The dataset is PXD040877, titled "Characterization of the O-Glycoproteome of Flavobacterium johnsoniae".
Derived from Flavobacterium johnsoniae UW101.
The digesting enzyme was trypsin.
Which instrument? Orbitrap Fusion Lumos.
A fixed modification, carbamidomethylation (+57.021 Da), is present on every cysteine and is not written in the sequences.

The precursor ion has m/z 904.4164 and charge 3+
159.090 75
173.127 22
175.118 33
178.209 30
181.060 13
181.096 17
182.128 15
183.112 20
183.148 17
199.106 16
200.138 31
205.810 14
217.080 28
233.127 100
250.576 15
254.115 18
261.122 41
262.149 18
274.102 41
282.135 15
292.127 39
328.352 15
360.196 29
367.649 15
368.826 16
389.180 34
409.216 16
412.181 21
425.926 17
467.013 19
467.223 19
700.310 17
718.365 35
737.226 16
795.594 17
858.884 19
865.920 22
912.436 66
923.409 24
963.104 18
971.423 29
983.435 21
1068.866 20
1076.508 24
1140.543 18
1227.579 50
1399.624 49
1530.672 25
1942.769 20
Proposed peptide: TDGLNVGLPEGQMGN[Deamidated]SEVGHMNLGAGR
Probability correct: 0.90
Monoisotopic mass: 2710.2439 Da
Mass error: -6.1 ppm
Share of listed intensity explained: 34%
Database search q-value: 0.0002
Peak labels: 175.118: y1, 360.196: y4, 718.365: y7, 912.436: y9, 1140.543: y11, 1227.579: y12, 1399.624: y14, 700.310: y14++, 1530.672: y15, 971.423: y19++, 217.080: b2, 274.102: b3, 412.181: int. PEGQ